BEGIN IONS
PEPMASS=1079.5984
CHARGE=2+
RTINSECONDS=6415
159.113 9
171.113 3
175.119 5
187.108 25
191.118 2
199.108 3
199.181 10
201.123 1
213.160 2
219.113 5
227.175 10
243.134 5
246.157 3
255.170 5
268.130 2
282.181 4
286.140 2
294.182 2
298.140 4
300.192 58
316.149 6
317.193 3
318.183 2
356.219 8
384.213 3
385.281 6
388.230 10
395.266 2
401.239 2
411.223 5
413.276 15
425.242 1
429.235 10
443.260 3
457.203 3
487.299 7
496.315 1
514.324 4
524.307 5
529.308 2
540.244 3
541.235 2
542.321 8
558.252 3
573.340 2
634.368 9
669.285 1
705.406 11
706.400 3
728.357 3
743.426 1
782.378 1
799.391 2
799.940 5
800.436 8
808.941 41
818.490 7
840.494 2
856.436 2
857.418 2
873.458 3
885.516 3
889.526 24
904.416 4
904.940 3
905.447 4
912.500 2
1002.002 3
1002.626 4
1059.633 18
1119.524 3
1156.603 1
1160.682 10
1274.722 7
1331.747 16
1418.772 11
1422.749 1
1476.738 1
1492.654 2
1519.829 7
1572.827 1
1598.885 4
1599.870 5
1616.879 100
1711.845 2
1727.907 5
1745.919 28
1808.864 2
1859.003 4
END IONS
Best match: SVLIEPTSGNTGIALAFVAAAR
Assignment confidence: 0.99
Alternative assignments: nothing close
Chemical formula: C96H160N26O30; Precursor mass error: +1.3 ppm; Cleavages seen: 19 of 21; Protein match: cysteine synthase (cysK_1, A0A9W6GU85); Termini: one end was not made by the enzyme
What each peak is: 1616.879 (y17), 300.192 (b3), 808.941 (y17 2+), 1745.919 (y18), 187.108 (b2), 889.526 (y9), 1059.633 (y11), 1331.747 (y14), 413.276 (b4), 1418.772 (y15), 705.406 (y7), 388.230 (y4), 1160.682 (y12), 199.181 (int. LI-CO), 227.175 (int. LI), 634.368 (y6), 159.113 (a2), 800.436 (y17-NH3 2+), 542.321 (b5), 356.219 (int. LIE), 818.490 (y8), 1274.722 (y13), 1519.829 (y16), 487.299 (y5), 385.281 (a4), 1727.907 (y18-H2O), 243.134 (int. IE), 524.307 (b5-H2O), 799.940 (y17-H2O 2+), 175.119 (y1), 219.113 (int. AF), 1859.003 (y19), 514.324 (a5), 282.181 (b3-H2O), 246.157 (y2), 317.193 (y3), 873.458 (y18 2+), 558.252 (int. PTSGNT), 457.203 (int. PTSGN), 171.113 (int. GI), 199.108 (int. PT), 395.266 (b4-H2O), 286.140 (int. PTS), 191.118 (int. AF-CO), 318.183 (int. AFV), 268.130 (int. PTS-H2O), 213.160 (int. VL)

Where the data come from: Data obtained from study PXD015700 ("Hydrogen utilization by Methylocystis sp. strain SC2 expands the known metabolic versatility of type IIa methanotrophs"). The sample is from Methylocystis hydrogenophila. Experimental condition: strain: SC2; material: cells. Digest: trypsin. Mass spectrometer: Q Exactive.